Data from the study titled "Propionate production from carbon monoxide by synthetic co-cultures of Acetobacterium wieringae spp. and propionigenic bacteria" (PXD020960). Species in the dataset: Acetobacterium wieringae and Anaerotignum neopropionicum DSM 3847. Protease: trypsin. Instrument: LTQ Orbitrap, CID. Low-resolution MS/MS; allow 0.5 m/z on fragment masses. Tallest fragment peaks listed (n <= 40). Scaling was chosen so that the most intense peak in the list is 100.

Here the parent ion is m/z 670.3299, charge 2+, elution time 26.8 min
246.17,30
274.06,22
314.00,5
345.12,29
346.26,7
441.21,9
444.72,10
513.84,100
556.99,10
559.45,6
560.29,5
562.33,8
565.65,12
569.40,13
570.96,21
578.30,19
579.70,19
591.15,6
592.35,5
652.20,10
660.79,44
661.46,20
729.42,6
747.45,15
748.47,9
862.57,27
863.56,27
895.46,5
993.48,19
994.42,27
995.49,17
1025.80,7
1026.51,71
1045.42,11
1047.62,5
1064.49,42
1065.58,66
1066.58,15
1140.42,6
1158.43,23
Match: ALEPSC[+57.0215]QIM[+15.9949]FK
Estimated confidence: favoured, 80%
Other candidates: none in contention
Matched peaks: b3 at 314.00 | y3 at 441.21 | y8++ at 513.84 | y9-H2O++ at 569.40 | y9++ at 578.30 | precursor-H2O++ at 661.46 | y8 at 1026.51